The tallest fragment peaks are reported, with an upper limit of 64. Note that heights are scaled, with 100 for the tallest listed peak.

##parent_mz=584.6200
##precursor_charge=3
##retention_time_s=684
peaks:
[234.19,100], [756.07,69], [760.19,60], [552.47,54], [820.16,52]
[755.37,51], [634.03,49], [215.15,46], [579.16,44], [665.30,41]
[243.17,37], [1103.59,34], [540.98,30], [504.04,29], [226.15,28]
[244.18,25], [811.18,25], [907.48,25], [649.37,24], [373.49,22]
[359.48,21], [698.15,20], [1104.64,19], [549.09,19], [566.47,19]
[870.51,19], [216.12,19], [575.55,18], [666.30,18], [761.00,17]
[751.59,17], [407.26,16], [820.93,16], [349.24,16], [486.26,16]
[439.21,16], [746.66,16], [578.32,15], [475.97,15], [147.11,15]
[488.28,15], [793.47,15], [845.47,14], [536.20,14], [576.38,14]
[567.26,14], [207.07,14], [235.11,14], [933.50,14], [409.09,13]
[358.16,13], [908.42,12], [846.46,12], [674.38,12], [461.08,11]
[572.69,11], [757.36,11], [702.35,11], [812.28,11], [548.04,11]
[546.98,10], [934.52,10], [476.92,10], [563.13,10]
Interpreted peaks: 147.11 y1 +K | 234.19 y2 +S | 349.24 y3 +D | 578.32 y5 +ND | 665.30 y6 +S | 793.47 y7 +K | 907.48 y8 +N | 1103.59 y10 +PV | 552.47 y10²⁺ | 634.03 y11²⁺ +Y | 698.15 y12²⁺ +K | 755.37 y13²⁺ +D | 820.16 y14²⁺ +E | 243.17 b2 +LE | 358.16 b3 +D | 486.26 b4 +K | 649.37 b5 +Y | 845.47 b7 +PV | 702.35 b12²⁺ | 760.19 b13²⁺ +D | 215.15 a2 | 504.04 y9²⁺ or y13³⁺ | 666.30 y6 M+1 | 908.42 y8 M+1 | 1104.64 y10 M+1
Best match: LEDKYPVNKSNDDSK, probability 99%
Formula: C74H118N20O29
Precursor error: +0.5 ppm
Explained intensity: 53%
Cleavages seen: 12 of 14
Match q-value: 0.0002
Protein: Methyl-accepting chemotaxis sensory transducer (Ccel_3226, B8I0W0)
Residues: 279-293
Protein's organism: Ruminiclostridium cellulolyticum
Neutral mass: 1750.838 Da
Residues whose order the peaks leave open: P6-V7, N11-D12

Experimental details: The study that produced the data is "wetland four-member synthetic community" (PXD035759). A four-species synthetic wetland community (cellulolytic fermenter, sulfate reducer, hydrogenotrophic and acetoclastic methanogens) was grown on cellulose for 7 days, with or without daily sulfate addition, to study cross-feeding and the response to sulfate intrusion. Recorded for this sample: organism: Ruminiclostridium cellulolyticum + Desulfovibrio vulgaris + Methanospirillum hungatei + Methanosaeta concilii; strain: H10 + Hildenborough + JF-1 + GP6; material: cells (quad-culture cell pellet); medium: modified VM medium with 10 g/L cellulose. Protein cleavage by trypsin. Setup: LTQ Orbitrap Elite, HCD. Low-resolution MS/MS; allow 0.5 m/z on fragment masses.